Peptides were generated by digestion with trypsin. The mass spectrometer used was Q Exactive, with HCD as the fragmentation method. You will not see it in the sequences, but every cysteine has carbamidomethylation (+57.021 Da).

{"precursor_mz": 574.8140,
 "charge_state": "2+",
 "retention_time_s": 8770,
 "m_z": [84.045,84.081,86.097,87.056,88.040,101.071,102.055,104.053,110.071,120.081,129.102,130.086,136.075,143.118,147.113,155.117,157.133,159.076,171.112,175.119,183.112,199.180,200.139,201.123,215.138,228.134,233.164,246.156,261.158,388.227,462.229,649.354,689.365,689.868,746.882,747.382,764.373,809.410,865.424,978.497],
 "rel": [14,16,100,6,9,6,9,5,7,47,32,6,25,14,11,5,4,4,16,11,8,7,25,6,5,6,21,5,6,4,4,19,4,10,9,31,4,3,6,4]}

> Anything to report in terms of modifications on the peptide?
No, none to report.

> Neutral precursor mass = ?
Subtract 1.00728 from the m/z and multiply the result by 2: 1147.613 Da.

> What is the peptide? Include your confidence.
- VAITDPEYIK (confidence 99%)

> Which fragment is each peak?
147.113 y_1
649.354 y_5
764.373 y_6
865.424 y_7
978.497 y_8
171.112 b_2
129.102 y_1-H2O
130.086 y_1-NH3
143.118 a_2
84.045 imm. E-H2O
84.081 imm. K-NH3
86.097 imm. L/I
88.040 imm. D
102.055 imm. E
136.075 imm. Y